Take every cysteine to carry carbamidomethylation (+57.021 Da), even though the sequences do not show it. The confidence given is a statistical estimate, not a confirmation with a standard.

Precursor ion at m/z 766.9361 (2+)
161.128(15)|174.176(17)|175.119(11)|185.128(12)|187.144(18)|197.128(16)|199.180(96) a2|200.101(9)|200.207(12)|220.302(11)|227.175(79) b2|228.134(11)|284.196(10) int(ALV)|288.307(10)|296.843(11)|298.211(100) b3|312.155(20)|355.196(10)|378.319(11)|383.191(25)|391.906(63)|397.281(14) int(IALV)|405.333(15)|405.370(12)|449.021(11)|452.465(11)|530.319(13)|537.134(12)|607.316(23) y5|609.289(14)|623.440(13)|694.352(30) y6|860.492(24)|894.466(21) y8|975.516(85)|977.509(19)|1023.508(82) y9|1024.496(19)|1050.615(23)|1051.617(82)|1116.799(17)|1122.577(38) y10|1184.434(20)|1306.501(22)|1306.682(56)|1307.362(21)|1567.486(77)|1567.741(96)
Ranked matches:
1) LIALVESLSGQQFK: 0.99
PTMs: none
Calculated mass: 1531.8610 Da
Error: -2.2 ppm
Matched intensity: 34%
Bond coverage: 7 of 13
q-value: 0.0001
Measured neutral mass: 1531.858 Da

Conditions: Biological source: Schistosoma mansoni. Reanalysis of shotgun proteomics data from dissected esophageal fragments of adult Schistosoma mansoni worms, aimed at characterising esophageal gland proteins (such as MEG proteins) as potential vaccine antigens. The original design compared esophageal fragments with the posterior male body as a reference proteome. Recorded for this sample: material: esophageal fragment of adult worm; time: adult, 45 days after mouse infection. Digestion: trypsin. Instrument: Q Exactive HF.